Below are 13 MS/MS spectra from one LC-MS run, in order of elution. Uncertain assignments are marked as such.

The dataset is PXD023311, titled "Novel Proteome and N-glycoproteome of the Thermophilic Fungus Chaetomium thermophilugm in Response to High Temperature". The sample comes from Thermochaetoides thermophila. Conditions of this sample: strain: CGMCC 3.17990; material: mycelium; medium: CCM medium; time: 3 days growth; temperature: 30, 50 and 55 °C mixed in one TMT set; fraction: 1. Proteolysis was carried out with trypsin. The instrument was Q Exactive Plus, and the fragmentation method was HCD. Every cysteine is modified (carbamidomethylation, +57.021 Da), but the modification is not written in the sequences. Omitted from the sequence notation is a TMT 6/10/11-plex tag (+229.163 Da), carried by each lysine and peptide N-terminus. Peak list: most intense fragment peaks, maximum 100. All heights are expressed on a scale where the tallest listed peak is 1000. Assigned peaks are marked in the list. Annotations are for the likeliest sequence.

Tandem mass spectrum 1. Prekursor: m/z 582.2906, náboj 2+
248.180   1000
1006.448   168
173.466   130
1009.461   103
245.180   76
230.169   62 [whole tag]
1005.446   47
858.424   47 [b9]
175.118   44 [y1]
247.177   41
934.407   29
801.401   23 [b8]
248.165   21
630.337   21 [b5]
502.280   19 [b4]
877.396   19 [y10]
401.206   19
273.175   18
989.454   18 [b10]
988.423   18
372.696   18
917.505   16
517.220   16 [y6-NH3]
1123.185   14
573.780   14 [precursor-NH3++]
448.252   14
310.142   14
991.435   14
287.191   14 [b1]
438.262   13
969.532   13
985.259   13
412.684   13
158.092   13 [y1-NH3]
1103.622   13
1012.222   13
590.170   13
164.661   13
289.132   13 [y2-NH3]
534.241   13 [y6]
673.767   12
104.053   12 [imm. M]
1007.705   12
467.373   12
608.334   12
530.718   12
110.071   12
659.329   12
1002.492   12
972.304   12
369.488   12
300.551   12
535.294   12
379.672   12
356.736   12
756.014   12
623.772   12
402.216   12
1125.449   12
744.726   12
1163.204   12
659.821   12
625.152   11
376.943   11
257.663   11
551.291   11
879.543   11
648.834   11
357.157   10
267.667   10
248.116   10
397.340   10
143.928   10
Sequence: GSGAQGGGGMR
Chance of being right: 75%
Lower-ranked matches: another sequence or form 25%

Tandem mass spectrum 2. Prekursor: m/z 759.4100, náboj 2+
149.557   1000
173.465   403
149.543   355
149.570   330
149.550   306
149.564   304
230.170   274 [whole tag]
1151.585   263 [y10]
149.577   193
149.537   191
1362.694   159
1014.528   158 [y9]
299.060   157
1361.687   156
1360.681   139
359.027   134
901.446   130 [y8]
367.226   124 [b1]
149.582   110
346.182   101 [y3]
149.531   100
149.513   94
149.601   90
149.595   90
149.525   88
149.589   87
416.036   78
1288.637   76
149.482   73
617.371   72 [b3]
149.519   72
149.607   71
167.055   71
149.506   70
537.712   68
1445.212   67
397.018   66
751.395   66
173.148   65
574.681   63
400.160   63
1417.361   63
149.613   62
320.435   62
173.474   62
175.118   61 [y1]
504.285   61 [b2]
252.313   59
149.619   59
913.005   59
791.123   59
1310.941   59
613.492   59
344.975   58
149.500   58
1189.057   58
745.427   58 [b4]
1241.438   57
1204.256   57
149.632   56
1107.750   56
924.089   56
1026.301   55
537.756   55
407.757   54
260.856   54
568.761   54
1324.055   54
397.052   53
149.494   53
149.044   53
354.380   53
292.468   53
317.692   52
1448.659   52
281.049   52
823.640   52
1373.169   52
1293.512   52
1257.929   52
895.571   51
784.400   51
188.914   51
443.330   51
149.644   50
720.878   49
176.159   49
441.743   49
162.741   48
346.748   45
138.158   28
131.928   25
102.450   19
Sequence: HHLQQGLEGNR
Chance of being right: 80%
Lower-ranked matches: another sequence or form 20%

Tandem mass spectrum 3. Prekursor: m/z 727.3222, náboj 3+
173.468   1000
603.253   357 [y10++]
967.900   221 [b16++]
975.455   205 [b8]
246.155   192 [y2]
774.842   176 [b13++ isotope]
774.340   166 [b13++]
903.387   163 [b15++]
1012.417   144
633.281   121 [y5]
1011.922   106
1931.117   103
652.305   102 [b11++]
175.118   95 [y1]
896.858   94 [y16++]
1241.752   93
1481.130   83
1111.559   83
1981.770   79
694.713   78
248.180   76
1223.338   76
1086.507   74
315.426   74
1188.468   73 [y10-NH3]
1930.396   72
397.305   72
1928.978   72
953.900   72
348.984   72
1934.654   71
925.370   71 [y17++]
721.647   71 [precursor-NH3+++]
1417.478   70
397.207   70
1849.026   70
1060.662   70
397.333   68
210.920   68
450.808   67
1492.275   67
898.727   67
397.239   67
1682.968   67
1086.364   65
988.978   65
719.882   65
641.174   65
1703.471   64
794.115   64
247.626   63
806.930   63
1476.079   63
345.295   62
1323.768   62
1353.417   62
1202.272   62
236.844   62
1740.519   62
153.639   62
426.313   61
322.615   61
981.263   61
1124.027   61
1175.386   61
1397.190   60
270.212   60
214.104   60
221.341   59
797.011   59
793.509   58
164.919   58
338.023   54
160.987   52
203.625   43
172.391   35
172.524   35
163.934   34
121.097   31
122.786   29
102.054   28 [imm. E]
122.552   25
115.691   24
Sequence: TGGTANEDGRDEDEEEAR
Chance of being right: 90%
Formula: C81[13C]4H135N26[15N]O40
Calculated monoisotopic mass: 2178.9464 Da
Explained intensity: 29%
From protein: Pre-mRNA-splicing factor CWC24 (CTHT_0011920, G0S108)
Residues: 232-249
Order not fixed by the main ion series: G3-D8, G9-D11, E12-D13

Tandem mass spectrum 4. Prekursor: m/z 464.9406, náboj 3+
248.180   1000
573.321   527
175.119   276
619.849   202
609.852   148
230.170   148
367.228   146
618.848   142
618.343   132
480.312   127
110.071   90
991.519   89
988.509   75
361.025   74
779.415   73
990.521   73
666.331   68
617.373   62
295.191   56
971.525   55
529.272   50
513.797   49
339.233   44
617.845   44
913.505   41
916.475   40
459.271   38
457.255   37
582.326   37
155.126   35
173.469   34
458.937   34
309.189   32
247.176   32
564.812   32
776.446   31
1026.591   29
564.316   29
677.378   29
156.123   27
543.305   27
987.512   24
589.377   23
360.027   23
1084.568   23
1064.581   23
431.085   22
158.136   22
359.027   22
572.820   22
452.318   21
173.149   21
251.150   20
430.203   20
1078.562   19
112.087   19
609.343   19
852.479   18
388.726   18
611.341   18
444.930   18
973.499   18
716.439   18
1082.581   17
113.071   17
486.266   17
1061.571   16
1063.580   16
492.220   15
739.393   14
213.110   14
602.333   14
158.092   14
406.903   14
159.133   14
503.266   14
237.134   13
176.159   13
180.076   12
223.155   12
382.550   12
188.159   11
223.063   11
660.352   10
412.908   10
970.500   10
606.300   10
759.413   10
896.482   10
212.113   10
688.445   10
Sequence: no peptide assigned

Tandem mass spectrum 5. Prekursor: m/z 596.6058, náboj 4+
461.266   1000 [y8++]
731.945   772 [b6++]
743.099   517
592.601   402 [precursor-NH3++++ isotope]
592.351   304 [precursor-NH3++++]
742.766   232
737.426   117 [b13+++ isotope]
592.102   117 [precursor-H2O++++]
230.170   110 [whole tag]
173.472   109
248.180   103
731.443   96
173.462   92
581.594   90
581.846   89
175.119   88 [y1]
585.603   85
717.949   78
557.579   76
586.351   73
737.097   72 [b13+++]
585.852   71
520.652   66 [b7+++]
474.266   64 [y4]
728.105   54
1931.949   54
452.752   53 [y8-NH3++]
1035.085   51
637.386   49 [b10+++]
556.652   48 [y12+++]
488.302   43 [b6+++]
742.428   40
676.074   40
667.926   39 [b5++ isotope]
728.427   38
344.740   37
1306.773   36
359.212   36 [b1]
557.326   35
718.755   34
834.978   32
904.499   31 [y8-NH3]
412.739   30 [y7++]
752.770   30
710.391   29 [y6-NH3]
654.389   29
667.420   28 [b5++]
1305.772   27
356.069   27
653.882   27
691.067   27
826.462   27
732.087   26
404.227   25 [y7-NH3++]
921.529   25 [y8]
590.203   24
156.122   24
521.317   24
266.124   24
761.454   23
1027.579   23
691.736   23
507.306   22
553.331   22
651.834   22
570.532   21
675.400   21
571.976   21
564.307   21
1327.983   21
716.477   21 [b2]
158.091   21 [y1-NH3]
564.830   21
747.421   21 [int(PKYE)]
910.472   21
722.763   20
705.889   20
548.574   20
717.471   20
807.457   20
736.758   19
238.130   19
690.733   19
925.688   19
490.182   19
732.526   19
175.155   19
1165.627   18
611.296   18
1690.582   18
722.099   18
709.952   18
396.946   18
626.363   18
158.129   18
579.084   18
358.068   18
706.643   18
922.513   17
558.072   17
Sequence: EKPKYEPPPRPTTR
Chance of being right: 85%
Lower-ranked matches: another sequence or form 15%
Formula: C100[13C]12H182N25[15N]3O28
Calculated monoisotopic mass: 2382.3992 Da
Explained intensity: 53%
From protein: 26S proteasome regulatory subunit 4 homolog (CTHT_0068820, G0SH60)
Residues: 23-36
Order not fixed by the main ion series: P3-Y5, P8-R10, P11-T13

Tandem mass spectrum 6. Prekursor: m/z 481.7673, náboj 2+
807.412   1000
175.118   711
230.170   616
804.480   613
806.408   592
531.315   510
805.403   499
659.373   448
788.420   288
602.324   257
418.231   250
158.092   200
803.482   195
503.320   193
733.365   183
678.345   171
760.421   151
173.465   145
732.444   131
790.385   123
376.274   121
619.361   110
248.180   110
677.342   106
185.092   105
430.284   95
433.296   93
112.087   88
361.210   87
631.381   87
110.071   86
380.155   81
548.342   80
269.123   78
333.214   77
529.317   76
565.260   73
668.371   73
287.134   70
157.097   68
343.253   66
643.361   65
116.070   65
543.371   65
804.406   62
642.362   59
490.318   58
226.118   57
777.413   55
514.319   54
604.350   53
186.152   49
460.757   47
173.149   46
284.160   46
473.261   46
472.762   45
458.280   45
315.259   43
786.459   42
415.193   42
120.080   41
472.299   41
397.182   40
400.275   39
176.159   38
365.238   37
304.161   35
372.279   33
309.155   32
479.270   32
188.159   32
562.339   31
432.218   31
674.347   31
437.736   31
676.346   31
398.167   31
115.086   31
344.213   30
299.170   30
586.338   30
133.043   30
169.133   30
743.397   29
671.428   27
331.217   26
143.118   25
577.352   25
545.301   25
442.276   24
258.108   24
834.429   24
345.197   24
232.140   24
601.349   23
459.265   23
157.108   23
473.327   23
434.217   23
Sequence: none found

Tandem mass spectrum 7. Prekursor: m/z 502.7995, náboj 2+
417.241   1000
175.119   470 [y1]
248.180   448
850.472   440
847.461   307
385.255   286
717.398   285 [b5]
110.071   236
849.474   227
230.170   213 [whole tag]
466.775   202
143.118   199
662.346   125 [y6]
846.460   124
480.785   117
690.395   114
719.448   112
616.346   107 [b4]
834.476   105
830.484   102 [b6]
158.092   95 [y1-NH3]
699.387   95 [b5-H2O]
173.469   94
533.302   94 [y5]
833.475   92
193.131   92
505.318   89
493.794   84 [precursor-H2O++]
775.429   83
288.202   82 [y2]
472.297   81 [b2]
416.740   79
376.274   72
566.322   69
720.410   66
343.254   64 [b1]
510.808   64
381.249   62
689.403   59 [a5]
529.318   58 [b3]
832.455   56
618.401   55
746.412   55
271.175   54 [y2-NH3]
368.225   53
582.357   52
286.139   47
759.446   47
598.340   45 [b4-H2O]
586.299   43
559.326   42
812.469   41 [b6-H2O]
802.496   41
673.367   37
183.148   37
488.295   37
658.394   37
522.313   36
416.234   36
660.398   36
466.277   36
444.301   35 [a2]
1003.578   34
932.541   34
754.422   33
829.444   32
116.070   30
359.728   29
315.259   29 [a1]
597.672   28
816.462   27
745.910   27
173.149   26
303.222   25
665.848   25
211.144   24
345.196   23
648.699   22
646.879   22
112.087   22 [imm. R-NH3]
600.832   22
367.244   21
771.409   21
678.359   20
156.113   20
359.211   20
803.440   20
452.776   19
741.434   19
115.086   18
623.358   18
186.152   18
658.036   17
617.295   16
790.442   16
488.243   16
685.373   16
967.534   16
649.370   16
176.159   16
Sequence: IEGSTLR
Chance of being right: 75%
Lower-ranked matches: another sequence or form 25%

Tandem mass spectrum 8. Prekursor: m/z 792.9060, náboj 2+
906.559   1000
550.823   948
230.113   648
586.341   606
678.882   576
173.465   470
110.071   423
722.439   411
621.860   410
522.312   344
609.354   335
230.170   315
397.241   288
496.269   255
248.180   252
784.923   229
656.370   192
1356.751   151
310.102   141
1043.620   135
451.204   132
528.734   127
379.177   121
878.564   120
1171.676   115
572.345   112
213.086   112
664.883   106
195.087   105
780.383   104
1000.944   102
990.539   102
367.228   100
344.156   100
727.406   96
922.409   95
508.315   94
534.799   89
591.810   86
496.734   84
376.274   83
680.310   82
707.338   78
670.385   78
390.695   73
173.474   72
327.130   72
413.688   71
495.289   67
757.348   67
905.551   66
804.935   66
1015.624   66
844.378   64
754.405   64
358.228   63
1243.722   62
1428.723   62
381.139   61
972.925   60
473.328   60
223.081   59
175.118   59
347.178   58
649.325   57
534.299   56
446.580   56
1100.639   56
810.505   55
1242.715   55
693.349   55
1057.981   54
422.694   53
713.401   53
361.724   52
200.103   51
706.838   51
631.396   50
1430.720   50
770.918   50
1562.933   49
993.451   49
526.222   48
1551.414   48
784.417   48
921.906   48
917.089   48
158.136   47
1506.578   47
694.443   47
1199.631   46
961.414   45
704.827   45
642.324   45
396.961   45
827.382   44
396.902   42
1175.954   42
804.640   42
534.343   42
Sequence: no peptide assigned

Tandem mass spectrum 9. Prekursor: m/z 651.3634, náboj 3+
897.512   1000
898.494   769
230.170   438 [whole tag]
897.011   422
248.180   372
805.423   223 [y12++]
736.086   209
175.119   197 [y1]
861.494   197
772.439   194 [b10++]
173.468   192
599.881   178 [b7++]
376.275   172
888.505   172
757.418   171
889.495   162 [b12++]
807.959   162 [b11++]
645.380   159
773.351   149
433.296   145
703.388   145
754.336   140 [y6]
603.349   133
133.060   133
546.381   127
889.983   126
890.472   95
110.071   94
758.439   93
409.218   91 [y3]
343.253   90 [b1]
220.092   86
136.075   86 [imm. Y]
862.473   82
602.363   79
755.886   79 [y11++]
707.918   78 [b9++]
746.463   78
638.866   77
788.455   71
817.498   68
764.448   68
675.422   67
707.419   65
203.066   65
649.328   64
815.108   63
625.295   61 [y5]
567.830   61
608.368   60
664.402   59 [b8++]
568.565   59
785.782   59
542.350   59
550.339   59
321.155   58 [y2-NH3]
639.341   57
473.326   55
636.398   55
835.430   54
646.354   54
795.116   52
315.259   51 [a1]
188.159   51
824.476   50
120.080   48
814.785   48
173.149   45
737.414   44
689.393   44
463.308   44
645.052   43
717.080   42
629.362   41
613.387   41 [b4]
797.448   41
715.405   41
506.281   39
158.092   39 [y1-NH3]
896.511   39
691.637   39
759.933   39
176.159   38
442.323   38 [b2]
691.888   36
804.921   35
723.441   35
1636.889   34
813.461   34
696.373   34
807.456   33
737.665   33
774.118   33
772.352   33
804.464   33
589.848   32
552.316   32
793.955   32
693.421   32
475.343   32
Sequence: IVGNLKDESEAYR
Chance of being right: 90%
Formula: C80[13C]8H144N20[15N]2O27
Calculated monoisotopic mass: 1951.0780 Da
Explained intensity: 24%
From protein: TOG domain-containing protein (CTHT_0003510, G0RZM7)
Residues: 756-768
Order not fixed by the main ion series: G3-N4, L5-D7

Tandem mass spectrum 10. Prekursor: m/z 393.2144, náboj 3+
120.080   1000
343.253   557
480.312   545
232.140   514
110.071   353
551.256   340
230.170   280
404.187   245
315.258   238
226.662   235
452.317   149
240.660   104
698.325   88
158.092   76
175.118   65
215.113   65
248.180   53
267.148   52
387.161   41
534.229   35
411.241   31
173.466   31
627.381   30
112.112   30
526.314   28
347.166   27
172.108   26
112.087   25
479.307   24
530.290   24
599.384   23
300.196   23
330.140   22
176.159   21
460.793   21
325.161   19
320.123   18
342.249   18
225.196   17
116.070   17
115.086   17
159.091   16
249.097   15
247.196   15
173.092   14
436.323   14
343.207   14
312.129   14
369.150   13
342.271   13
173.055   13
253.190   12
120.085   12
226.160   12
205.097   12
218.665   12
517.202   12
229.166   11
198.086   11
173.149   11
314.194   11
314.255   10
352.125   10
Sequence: unassigned

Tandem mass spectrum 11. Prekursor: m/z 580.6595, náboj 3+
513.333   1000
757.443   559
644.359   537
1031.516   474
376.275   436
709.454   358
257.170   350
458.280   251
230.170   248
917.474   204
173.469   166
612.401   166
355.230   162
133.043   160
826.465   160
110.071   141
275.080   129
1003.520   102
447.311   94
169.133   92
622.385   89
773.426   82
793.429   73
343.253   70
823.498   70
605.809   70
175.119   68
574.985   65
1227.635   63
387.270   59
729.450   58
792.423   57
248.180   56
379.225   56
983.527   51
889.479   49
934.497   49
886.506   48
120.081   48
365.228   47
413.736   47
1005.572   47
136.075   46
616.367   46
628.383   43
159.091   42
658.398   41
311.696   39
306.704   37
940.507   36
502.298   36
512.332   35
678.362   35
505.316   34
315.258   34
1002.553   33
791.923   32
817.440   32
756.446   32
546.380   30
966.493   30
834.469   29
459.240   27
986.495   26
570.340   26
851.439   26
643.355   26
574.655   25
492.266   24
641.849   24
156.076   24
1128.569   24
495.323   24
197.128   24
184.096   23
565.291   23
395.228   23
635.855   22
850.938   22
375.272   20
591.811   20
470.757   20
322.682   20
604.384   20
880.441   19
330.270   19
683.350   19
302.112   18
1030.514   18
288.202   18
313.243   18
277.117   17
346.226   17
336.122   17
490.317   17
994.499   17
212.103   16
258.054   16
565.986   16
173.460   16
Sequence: not identified

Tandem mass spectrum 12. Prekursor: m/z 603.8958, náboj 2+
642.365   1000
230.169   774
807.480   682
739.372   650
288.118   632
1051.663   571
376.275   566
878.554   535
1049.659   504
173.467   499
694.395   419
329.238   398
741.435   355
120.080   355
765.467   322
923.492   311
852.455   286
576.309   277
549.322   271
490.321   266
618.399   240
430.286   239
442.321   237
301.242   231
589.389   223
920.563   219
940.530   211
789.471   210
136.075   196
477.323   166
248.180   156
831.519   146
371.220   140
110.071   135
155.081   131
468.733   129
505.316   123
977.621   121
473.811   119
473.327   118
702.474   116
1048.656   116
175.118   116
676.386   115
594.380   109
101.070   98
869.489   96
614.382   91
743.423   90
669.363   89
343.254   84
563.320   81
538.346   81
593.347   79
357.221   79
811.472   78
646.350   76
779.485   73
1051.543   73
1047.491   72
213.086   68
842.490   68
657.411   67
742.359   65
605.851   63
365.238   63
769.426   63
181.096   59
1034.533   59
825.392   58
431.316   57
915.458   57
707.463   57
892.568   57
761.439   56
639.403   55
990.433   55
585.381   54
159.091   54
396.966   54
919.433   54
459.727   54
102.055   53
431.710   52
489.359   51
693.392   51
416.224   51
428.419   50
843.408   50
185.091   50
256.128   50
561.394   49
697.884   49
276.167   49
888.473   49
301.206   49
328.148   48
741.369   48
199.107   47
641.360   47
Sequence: no confident match

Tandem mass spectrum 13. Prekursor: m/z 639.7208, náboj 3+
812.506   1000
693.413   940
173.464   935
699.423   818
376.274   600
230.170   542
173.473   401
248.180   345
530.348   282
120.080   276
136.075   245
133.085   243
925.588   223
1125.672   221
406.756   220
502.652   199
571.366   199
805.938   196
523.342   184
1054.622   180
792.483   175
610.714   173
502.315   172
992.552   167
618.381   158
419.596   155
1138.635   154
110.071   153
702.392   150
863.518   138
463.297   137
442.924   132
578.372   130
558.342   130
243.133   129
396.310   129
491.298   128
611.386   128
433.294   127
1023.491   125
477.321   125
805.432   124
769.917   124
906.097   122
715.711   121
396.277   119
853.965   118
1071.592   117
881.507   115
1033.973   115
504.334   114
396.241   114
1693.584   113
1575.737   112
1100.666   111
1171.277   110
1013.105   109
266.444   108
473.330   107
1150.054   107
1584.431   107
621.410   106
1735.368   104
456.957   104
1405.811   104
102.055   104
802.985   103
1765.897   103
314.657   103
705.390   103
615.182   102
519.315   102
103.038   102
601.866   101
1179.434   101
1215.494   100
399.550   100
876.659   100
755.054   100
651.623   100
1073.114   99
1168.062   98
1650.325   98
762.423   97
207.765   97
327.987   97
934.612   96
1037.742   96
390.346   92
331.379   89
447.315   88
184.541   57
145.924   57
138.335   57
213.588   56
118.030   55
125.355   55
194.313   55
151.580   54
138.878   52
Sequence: no confident match